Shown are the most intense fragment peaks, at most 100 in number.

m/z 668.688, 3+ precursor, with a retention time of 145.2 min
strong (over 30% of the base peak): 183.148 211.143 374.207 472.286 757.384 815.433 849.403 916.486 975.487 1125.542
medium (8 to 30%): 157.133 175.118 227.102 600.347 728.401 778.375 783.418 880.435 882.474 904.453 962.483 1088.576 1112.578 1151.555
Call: LRDGSLDFAITSQQPLSR (0.50); alternatively LRDGSLDFALTSQQPLSR (0.50)
These differ only by I and L, which have the same mass.
Observed mass: 2003.042 Da
Annotated peaks under the best match:
- y1+, 175.118
- int(PL-CO), 183.148
- int(PL), 211.143
- y4+, 472.286
- y5+, 600.347
- y6+, 728.401
- b7+, 757.384
- y7+, 815.433
- b8+, 904.453
- y8+, 916.486
- b9+, 975.487
- b10+, 1088.576

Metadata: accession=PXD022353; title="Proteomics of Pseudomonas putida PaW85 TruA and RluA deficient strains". Source species: Pseudomonas putida KT2440. Sample conditions: strain: PaW85 (KT2440 isogenic); material: whole cells; genotype: wild type; medium: M9 glucose + casamino acids; time: mid-log phase. The protease here was trypsin. Acquired on LTQ Orbitrap XL.